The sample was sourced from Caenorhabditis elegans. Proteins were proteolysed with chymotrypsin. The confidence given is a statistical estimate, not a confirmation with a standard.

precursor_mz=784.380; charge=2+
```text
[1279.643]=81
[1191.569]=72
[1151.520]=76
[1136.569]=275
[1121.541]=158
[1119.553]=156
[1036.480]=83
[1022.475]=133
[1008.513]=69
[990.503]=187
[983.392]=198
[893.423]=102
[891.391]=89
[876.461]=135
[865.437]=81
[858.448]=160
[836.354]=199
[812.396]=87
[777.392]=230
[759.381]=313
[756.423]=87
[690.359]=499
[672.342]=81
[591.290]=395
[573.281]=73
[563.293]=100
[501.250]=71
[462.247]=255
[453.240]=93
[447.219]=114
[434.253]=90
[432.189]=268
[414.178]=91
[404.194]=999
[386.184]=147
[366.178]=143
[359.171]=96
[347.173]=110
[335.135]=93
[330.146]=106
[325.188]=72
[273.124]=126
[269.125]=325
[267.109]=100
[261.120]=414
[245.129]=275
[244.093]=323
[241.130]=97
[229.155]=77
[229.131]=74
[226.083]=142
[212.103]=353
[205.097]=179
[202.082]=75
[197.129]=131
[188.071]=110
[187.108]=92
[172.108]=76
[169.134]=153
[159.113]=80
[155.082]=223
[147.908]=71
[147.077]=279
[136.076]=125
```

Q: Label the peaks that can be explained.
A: y1 = 147.077, y2 = 261.120, y4 = 447.219, y7 = 812.396, y11 = 1136.569, b2 = 155.082, b3 = 212.103, b4 = 269.125, b5 = 432.189, b10 = 893.423, b11 = 1022.475, b12 = 1121.541, y2-NH3 = 244.093, y11-NH3 = 1119.553, b5-H2O = 414.178, a4 = 241.130, a5 = 404.194, a10 = 865.437, int PGGI = 325.188, int HEV = 366.178, int PGGIH = 462.247, int PGGIHE = 591.290, Y immonium = 136.076

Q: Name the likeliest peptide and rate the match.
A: GPGGYPGGIHEVSVNQ (prob. 99%)

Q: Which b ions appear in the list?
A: b2, b3, b4, b5, b10, b11 and b12.

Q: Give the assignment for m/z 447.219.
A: At m/z 447.219: y4, corresponding to the last 4 residues (SVNQ), charge 1+.

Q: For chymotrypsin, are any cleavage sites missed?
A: The peptide contains none.

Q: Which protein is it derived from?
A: Keratin, type II cytoskeletal 2 epidermal (KRT2, P35908, Homo sapiens), residues 142 to 157.